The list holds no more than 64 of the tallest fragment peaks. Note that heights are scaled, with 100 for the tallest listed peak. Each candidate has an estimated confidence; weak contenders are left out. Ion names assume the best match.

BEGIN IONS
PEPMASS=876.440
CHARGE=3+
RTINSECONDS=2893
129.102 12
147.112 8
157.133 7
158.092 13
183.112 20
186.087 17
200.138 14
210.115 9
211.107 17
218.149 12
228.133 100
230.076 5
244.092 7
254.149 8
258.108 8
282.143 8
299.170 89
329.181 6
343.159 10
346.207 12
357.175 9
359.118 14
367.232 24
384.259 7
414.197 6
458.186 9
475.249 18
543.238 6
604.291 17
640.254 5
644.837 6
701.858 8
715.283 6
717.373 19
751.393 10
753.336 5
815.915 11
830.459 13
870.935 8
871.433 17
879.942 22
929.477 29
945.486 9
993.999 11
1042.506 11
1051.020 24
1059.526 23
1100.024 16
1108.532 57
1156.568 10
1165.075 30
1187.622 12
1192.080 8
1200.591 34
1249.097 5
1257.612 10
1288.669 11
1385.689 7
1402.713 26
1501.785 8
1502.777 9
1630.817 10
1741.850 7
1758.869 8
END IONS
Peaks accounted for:
| m/z | ion |
|---|---|
| 147.112 | y1+ +K |
| 218.149 | y2+ +A |
| 346.207 | y3+ +Q |
| 475.249 | y4+ +E |
| 604.291 | y5+ +E |
| 717.373 | y6+ +L |
| 830.459 | y7+ +I |
| 945.486 | y8+ +D |
| 1059.526 | y9+ +N |
| 1187.622 | y10+ +K |
| 1288.669 | y11+ +T |
| 644.837 | y11++ |
| 1402.713 | y12+ +N |
| 701.858 | y12++ |
| 1501.785 | y13+ +V |
| 751.393 | y13++ |
| 1630.817 | y14+ +E |
| 815.915 | y14++ |
| 1758.869 | y15+ +Q |
| 879.942 | y15++ |
| 929.477 | y16++ +V |
| 993.999 | y17++ +E |
| 1051.020 | y18++ +N |
| 1108.532 | y19++ +D |
| 1165.075 | y20++ +L |
| 1200.591 | y21++ +A |
| 1257.612 | y22++ +N |
| 228.133 | b2+ +IN |
| 299.170 | b3+ +A |
| 129.102 | y1-H2O+ |
| 329.181 | y3-NH3+ |
| 1042.506 | y9-NH3+ |
| 1385.689 | y12-NH3+ |
| 1741.850 | y15-NH3+ |
| 870.935 | y15-H2O++ |
| 871.433 | y15-NH3++ |
| 1100.024 | y19-NH3++ |
| 1156.568 | y20-NH3++ |
| 1192.080 | y21-NH3++ |
| 1249.097 | y22-NH3++ |
| 211.107 | b2-NH3+ |
| 282.143 | b3-NH3+ |
| 753.336 | b7-NH3+ |
| 200.138 | a2+ |
| 158.092 | int(NA-CO) |
| 186.087 | int(NA) |
| 230.076 | int(DN) |
| 244.092 | int(NE) |
| 258.108 | int(QE) |
| 343.159 | int(LDN) |
| 357.175 | int(EVQ) |
| 359.118 | int(DNE) |
| 414.197 | int(NALD) |
| 458.186 | int(DNEV) |
| 1502.777 | y13+ isotope |
Peptide: INALDNEVQEVNTKNDILEEQAK
Match probability: 99%
Also possible: none
Matched intensity: 91%; From protein: Major antigen-like (LOC116302485, A0A6P8ILG1); Order taken from the database: none

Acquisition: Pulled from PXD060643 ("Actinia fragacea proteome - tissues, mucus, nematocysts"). This one is from Actinia fragacea. The sample: extract: SDT buffer protein extract, trypsin digest. Protein cleavage by trypsin. For these measurements the instrument was Q Exactive HF and fragmentation was done by HCD.